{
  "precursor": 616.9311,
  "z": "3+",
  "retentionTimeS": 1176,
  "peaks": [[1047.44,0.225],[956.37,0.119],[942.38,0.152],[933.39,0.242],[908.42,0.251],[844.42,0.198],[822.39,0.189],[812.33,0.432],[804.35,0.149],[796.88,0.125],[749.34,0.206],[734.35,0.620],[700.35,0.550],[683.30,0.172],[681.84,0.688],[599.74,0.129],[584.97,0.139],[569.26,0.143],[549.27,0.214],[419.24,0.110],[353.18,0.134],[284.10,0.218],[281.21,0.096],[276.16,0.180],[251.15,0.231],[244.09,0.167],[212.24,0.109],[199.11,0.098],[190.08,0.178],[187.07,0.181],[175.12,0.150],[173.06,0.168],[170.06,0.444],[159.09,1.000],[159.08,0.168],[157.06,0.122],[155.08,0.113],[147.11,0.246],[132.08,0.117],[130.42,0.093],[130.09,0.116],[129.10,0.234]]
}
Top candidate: LHSC[+57.0215]AGGEESSGQC[+57.0215]LEK [0.99]
Chemical formula: C72H117N23O30S2 | Monoisotopic mass: 1847.7778 Da | Share of listed intensity explained: 33% | Bond coverage: 9 of 16 | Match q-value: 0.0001 | Protein: Transporter (TGGT1_240810, A0A125YQS5) | Protein positions: 15-31 | Organism: Toxoplasma gondii | Measured neutral mass: 1847.771 Da
Peak assignments: 147.11 y1 +K, 276.16 y2 +E, 549.27 y4 +C[+57.0215]L, 734.35 y6 +GQ, 908.42 y8 +SS, 251.15 b2 +LH, 569.26 b5 +SC[+57.0215]A, 683.30 b7 +GG, 812.33 b8 +E, 129.10 y1-H2O, 130.09 y1-NH3, 804.35 y7-NH3, 244.09 internal GGE

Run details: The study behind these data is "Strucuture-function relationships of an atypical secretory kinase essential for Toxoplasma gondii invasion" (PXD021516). This one is from Toxoplasma gondii GT1. The protease here was trypsin. The spectra were recorded on Q Exactive Plus.